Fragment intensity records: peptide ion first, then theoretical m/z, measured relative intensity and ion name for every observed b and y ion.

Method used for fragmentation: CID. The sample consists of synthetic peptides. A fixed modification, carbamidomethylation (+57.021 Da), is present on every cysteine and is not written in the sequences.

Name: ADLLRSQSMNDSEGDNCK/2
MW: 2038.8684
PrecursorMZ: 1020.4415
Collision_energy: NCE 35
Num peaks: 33
307.143 3 y2
421.186 17 y3
501.755 4 b9(2+)
536.213 4 y4
569.341 7 b5
593.235 15 y5
656.373 1 b6
659.806 1 b12(2+)
722.277 4 y6
752.838 4 b14(2+)
784.431 18 b7
809.309 54 y7
810.352 14 b15(2+)
814.325 2 y14(2+)
867.373 2 b16(2+)
870.867 3 y15(2+)
871.463 8 b8
924.336 10 y8
927.409 100 y16(2+)
947.389 3 b17(2+)
984.923 7 y17(2+)
1002.504 49 b9
1038.379 6 y9
1116.547 9 b10
1169.420 4 y10
1231.574 64 b11
1256.452 9 y11
1318.606 7 b12
1447.648 19 b13
1471.542 7 y13
1504.670 5 b14
1619.697 25 b15
1733.740 6 b16

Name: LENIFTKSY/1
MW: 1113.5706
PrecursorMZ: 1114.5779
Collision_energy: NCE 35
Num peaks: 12
357.177 7 b3
397.208 6 y3
470.261 10 b4
498.256 15 y4
617.329 20 b5
645.324 20 y5
718.377 33 b6
758.408 5 y6
846.472 25 b7
872.451 19 y7
933.504 100 b8
1001.494 1 y8

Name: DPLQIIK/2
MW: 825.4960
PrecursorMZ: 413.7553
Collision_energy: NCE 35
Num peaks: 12
147.113 43 y1
213.087 26 b2
260.197 31 y2
307.715 29 y5(2+)
326.171 36 b3
356.242 100 y6(2+)
373.281 40 y3
454.230 24 b4
501.340 71 y4
567.314 43 b5
614.424 100 y5
680.398 76 b6

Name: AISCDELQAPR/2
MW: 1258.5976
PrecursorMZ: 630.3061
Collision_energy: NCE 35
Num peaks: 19
185.128 2 b2
272.172 34 y2
343.209 47 y3
414.714 2 y7(2+)
432.191 1 b4
471.267 21 y4
494.729 7 y8(2+)
538.245 100 y9(2+)
547.218 4 b5
584.352 13 y5
594.788 2 y10(2+)
676.261 7 b6
713.394 9 y6
789.345 10 b7
828.421 16 y7
917.403 37 b8
988.452 44 y8
1075.484 34 y9
1085.493 2 b10

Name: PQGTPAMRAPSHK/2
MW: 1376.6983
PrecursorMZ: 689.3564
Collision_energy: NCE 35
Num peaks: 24
226.119 18 b2
283.140 6 b3
284.172 6 y2
371.204 2 y3
384.188 24 b4
468.257 14 y4
497.766 2 y9(2+)
504.258 4 b10(2+)
539.294 16 y5
547.774 6 b11(2+)
552.278 4 b6
576.801 20 y11(2+)
616.304 78 b12(2+)
640.830 32 y12(2+)
826.435 10 y7
839.419 12 b8
897.472 2 y8
910.456 22 b9
994.525 100 y9
1007.509 4 b10
1094.541 12 b11
1095.573 10 y10
1152.594 28 y11
1231.600 10 b12

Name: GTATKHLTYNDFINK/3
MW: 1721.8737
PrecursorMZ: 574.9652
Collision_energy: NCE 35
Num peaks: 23
261.156 14 y2
355.203 7 b7(2+)
405.727 21 b8(2+)
457.224 7 y7(2+)
487.259 14 b9(2+)
507.748 14 y8(2+)
521.308 36 y4
544.280 43 b10(2+)
564.290 14 y9(2+)
601.794 21 b11(2+)
632.820 14 y10(2+)
636.335 21 y5
675.328 29 b12(2+)
696.867 14 y11(2+)
709.399 21 b7
731.870 14 b13(2+)
747.391 43 y12(2+)
750.378 43 y6
782.910 100 y13(2+)
788.891 36 b14(2+)
810.447 7 b8
913.441 43 y7
1014.489 21 y8

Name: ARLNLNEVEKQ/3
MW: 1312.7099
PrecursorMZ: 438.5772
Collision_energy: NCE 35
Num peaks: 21
147.076 5 y1
228.146 5 b2
252.145 13 y4(2+)
275.171 14 y2
284.682 7 b5(2+)
316.666 8 y5(2+)
341.703 35 b6(2+)
373.688 18 y6(2+)
404.214 100 y3
406.225 82 b7(2+)
430.230 17 y7(2+)
455.272 39 b4
503.282 63 y4
520.280 11 b9(2+)
568.357 16 b5
584.328 16 b10(2+)
621.844 2 y10(2+)
632.325 24 y5
682.399 7 b6
746.368 3 y6
811.442 10 b7

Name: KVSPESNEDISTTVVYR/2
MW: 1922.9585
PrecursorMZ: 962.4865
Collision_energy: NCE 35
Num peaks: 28
315.203 14 b3
338.182 14 y2
437.251 23 y3
536.319 14 y4
541.298 14 b5
628.330 9 b6
637.367 36 y5
644.307 9 b12(2+)
738.414 23 y6
805.389 50 y14(2+)
825.446 86 y7
848.905 68 y15(2+)
871.416 14 b8
898.439 18 y16(2+)
938.531 100 y8
986.443 50 b9
1053.557 59 y9
1099.527 18 b10
1182.600 36 y10
1287.606 23 b12
1296.643 32 y11
1383.675 59 y12
1487.722 5 b14
1512.718 9 y13
1586.791 9 b15
1609.770 86 y14
1696.802 36 y15
1795.871 5 y16

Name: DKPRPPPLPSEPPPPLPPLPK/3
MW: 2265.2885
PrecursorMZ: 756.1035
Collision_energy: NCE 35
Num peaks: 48
227.655 2 y4(2+)
244.166 6 y2
276.181 2 y5(2+)
297.672 1 b5(2+)
332.723 3 y6(2+)
341.182 4 b3
346.198 1 b6(2+)
357.250 6 y3
381.250 6 y7(2+)
394.724 5 b7(2+)
429.776 20 y8(2+)
451.266 4 b8(2+)
454.302 2 y4
478.302 12 y9(2+)
497.283 6 b4
499.793 9 b9(2+)
526.829 100 y10(2+)
543.309 4 b10(2+)
551.355 20 y5
591.350 5 y11(2+)
594.336 5 b5
607.830 26 b11(2+)
634.866 10 y12(2+)
656.356 24 b12(2+)
664.439 11 y6
683.392 42 y13(2+)
691.389 12 b6
704.883 11 b13(2+)
739.935 13 y14(2+)
761.492 4 y7
788.441 9 b7
801.936 6 b15(2+)
836.987 11 y16(2+)
858.545 35 y8
885.514 24 y17(2+)
901.525 32 b8
907.004 15 b17(2+)
955.598 26 y9
963.564 12 y18(2+)
998.578 5 b9
1012.091 49 y19(2+)
1052.650 30 y10
1060.599 14 b20(2+)
1076.138 6 y20(2+)
1085.610 4 b10
1214.653 44 b11
1268.725 4 y12
1365.778 7 y13

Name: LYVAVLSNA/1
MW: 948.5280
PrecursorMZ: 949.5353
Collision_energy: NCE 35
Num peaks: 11
277.155 3 b2
376.223 5 b3
404.214 4 y4
447.260 19 b4
503.282 11 y5
546.329 60 b5
574.320 18 y6
659.413 94 b6
673.388 16 y7
746.445 80 b7
860.488 100 b8

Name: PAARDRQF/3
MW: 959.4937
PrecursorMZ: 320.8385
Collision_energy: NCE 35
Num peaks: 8
169.097 3 b2
256.135 13 b5(2+)
294.145 3 y2
334.185 2 b6(2+)
396.235 29 b4
398.215 3 b7(2+)
432.228 100 y7(2+)
450.246 7 y3

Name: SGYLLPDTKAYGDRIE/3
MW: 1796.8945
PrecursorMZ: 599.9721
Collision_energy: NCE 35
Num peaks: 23
295.151 2 y5(2+)
308.124 7 b3
376.682 3 y6(2+)
421.208 8 b4
476.248 1 y8(2+)
488.261 1 b9(2+)
523.779 6 b10(2+)
526.772 7 y9(2+)
532.273 3 y4
534.292 25 b5
584.286 2 y10(2+)
589.294 7 y5
632.812 100 y11(2+)
633.822 22 b12(2+)
689.354 46 y12(2+)
691.335 3 b13(2+)
746.372 41 b7
752.357 5 y6
769.386 3 b14(2+)
825.928 9 b15(2+)
827.428 7 y14(2+)
1046.552 2 b10
1052.537 1 y9